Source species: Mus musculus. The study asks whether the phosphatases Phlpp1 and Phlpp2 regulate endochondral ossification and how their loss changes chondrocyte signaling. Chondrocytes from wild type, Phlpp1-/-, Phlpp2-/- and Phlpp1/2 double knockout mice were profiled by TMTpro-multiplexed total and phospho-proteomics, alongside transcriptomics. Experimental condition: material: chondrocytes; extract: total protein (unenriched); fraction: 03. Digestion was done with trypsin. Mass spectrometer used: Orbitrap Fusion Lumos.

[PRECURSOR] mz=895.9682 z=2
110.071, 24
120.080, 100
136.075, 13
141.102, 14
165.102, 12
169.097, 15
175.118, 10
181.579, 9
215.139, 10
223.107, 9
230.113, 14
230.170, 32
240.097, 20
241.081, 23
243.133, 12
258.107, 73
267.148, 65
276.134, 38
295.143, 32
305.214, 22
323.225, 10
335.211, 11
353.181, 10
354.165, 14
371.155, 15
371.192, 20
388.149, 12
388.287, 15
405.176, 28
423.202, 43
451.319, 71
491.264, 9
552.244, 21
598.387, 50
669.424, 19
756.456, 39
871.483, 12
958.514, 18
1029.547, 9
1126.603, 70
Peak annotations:
  451.319 y1+ +K(+304.21)
  598.387 y2+ +F
  669.424 y3+ +A
  756.456 y4+ +S
  871.483 y5+ +D
  958.514 y6+ +S
  1029.547 y7+ +A
  1126.603 y8+ +P
  295.143 b2+ +FF
  423.202 b3+ +Q
  552.244 b4+ +E
  267.148 a2+
  141.102 int(PA-CO)
  169.097 int(PA)
  215.139 int(EL-CO)
  230.113 int(QE-CO)
  240.097 int(QE-H2O)
  243.133 int(EL)
  258.107 int(QE)
  276.134 int(FQ)
  353.181 int(QEL-H2O)
  371.155 int(PASD)
  371.192 int(QEL)
  405.176 int(FQE)
  120.080 imm F
  305.214 cleaved tag
Likeliest peptide: FFQELPASDSAFK(+304.21) - 99%
Modified residues: a TMTpro tag on K13
Elemental formula: C78[13C]7H124N16[15N]2O24
Theoretical neutral mass: 1789.9211 Da
Precursor error: +0.4 ppm
Explained intensity: 81%
Backbone bonds with an ion: 11 of 12
From protein: Pyridoxal-dependent decarboxylase domain-containing protein 1 (Pdxdc1, Q99K01)
Measured neutral mass: 1789.922 Da